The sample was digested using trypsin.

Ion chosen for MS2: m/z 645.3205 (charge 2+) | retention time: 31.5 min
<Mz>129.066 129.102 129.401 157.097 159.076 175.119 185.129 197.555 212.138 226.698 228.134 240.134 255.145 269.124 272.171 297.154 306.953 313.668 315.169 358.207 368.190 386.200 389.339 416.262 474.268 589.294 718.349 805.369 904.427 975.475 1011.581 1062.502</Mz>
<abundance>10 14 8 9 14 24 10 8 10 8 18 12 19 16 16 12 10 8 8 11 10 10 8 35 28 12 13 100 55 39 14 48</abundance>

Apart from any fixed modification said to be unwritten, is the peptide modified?
No modification to report.

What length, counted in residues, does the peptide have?
13 residues in total.

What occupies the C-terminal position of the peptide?
Residue: arginine (R).

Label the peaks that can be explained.
175.119 y1+ +R, 272.171 y2+ +P, 474.268 y4+ +TT, 589.294 y5+ +D, 805.369 y7+ +SE, 904.427 y8+ +V, 975.475 y9+ +A, 1062.502 y10+ +S, 129.066 b2+ +AG, 228.134 b3+ +V, 315.169 b4+ +S, 386.200 b5+ +A, 255.145 y2-NH3+, 297.154 b4-H2O+, 368.190 b5-H2O+, 358.207 a5+, 129.102 internal GV-CO, 157.097 internal GV, 159.076 internal SA

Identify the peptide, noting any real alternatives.
AGVSAVSEDTTPR (secure, 99%)

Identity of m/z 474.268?
The identity of the m/z 474.268 peak is y4+: the last 4 residues (TTPR), charge 1+.

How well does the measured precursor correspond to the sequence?
From the calculated m/z, 645.3202, an error of +0.4 ppm follows.

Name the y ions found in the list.
y1, y2, y4, y5, y7, y8, y9 and y10.

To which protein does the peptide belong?
Ubiquitin protein ligase E3 component n-recognin 5 (PTSG_02009, F2TZL7, Salpingoeca rosetta), residues 50 to 62.